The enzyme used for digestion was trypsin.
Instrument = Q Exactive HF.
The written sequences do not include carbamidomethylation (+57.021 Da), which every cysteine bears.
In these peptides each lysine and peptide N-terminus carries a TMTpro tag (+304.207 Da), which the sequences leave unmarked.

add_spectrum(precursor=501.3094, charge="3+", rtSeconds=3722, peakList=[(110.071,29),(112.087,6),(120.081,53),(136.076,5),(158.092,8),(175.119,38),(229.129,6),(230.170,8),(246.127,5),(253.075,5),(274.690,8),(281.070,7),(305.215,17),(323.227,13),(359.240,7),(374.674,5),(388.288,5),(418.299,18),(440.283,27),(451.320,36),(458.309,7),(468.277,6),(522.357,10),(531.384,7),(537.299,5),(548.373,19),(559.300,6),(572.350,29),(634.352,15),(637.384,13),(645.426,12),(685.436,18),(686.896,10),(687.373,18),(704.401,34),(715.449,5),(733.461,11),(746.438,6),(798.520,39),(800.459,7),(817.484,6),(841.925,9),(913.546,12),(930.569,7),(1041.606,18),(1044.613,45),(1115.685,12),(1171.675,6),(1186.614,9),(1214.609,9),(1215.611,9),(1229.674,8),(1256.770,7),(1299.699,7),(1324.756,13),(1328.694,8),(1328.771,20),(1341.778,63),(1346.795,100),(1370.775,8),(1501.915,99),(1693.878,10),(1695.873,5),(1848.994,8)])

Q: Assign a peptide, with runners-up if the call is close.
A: {"RQDLLNVLAR": "very strong"}

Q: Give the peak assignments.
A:
mz,ion
112.09,imm(R-NH3)
158.09,y(1)-NH3
175.12,y(1)
229.13,y(2)-NH3
305.22,cleaved tag
359.24,y(3)
458.31,y(4)
572.35,y(5)
685.44,y(6)
687.37,b(3)-NH3
704.40,b(3)
798.52,y(7)
800.46,b(4)-NH3
817.48,b(4)
913.55,y(8)
930.57,b(5)
1041.61,y(9)
1044.61,b(6)
1256.77,b(8)
1501.92,prec